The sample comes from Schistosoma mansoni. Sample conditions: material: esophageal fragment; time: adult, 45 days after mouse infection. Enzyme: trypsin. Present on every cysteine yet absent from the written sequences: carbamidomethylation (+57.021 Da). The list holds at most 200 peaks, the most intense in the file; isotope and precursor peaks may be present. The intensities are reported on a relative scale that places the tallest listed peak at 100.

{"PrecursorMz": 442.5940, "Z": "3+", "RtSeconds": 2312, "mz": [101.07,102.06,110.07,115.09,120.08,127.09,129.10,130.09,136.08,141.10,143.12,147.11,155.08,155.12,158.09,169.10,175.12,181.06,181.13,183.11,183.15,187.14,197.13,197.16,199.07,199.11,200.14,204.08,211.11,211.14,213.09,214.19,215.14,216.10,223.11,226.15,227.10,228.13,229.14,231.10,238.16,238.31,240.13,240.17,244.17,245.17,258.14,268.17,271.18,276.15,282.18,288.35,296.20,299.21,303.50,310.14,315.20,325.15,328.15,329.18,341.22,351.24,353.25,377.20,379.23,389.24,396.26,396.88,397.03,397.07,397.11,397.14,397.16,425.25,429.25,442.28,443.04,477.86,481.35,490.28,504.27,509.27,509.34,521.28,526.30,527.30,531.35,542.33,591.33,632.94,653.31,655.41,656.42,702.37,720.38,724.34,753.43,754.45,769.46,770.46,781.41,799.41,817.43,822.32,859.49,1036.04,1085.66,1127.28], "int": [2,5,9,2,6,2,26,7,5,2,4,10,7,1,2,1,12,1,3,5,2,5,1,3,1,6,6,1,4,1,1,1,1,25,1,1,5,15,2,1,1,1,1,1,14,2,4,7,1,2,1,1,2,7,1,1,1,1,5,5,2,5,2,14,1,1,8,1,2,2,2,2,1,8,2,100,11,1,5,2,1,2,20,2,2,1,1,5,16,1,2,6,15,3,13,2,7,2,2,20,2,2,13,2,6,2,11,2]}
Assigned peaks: y1 +K at 147.11; y2 +E at 276.15; y3 +T at 377.20; y4 +I at 490.28; y5 +T at 591.33; y6 +E at 720.38; y7 +P at 817.43; b3 +KIG at 299.21; b4 +P at 396.26; b5 +L at 509.34; y1-H2O at 129.10; y1-NH3 at 130.09; y2-H2O at 258.14; y6-H2O at 702.37; y7-H2O at 799.41; b3-NH3 at 282.18; b3-H2O(2+) at 141.10; b4-NH3 at 379.23; a2 at 214.19; a5 at 481.35; int(IGP) at 268.17; int(PET-H2O) at 310.14; int(PET) at 328.15; immonium E at 102.06
Proposed peptides:
1) KIGPLPETITEK (confident, 99%)
Modified residues: none
Share of listed intensity explained: 29%
Residues the ladder does not order: K1-G3
Likely also present: INILNAPK [z=2] - b2 at 228.13; y2 at 244.17; y3 at 315.20; b3 at 341.22; y4 at 429.25; y5 at 542.33; y6 at 655.41; y7 at 769.46